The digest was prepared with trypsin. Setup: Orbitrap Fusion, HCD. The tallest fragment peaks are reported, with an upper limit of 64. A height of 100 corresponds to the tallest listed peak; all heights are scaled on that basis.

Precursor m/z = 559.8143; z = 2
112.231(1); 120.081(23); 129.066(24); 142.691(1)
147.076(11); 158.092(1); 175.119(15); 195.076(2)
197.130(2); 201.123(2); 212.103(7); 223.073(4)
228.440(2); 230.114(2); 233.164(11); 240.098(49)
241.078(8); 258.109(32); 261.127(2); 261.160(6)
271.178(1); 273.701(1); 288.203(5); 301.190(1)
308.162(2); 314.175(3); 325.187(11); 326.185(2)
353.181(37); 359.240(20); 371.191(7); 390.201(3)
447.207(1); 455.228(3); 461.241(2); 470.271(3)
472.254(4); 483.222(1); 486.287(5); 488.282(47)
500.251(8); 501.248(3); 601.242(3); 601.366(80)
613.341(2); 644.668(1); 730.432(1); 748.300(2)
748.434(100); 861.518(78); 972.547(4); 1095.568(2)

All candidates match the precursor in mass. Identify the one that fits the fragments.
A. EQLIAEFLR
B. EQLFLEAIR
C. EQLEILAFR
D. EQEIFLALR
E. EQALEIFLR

B.

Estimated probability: 0.99
Fragment assignments:
- y1, 175.119
- y2, 288.203
- y3, 359.240
- y4, 488.282
- y5, 601.366
- y5++, 301.190
- y6, 748.434
- y7, 861.518
- b2, 258.109
- b3, 371.191
- y1-NH3, 158.092
- y2-NH3, 271.178
- y4-H2O, 470.271
- y8-NH3, 972.547
- y8-H2O++, 486.287
- b2-H2O, 240.098
- b3-H2O, 353.181
- b4-H2O, 500.251
- a2, 230.114
- LF-CO internal, 233.164
- LF internal, 261.160
- FLE internal, 390.201
- FLEA internal, 461.241
- F immonium, 120.081